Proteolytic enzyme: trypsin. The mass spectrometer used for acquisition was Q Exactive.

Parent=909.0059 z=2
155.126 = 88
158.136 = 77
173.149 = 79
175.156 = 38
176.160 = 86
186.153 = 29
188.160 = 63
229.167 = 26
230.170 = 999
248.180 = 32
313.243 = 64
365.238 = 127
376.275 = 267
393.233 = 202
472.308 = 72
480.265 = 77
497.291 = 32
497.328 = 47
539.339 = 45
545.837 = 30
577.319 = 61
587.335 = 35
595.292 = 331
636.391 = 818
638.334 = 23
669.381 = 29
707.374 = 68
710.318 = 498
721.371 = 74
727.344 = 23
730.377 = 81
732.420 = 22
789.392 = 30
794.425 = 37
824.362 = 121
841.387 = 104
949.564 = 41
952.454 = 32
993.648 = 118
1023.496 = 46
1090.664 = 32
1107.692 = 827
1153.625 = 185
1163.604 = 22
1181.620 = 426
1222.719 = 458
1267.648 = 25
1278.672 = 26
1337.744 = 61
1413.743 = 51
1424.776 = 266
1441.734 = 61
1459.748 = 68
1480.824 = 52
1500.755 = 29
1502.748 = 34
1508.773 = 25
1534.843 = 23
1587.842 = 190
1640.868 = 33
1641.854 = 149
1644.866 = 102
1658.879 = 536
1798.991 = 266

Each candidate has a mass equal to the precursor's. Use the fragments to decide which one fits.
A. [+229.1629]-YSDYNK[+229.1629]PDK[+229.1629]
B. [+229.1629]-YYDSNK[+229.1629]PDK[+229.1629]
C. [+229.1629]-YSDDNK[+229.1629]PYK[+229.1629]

It is C, [+229.1629]-YSDDNK[+229.1629]PYK[+229.1629].

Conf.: confident, 99%
Fragment annotation: 376.275 y1, 539.339 y2, 636.391 y3, 993.648 y4, 497.328 y4^2, 1107.692 y5, 1222.719 y6, 1337.744 y7, 669.381 y7^2, 1424.776 y8, 393.233 b1, 480.265 b2, 595.292 b3, 710.318 b4, 824.362 b5, 1181.620 b6, 1278.672 b7, 1441.734 b8, 721.371 b8^2, 1090.664 y5-NH3, 545.837 y5-NH3^2, 1163.604 b6-H2O, 365.238 a1, 1153.625 a6, 1413.743 a8, 472.308 internal NK[+229.1629], 587.335 internal DNK[+229.1629], 732.420 internal NK[+229.1629]PY, 230.170 intact tag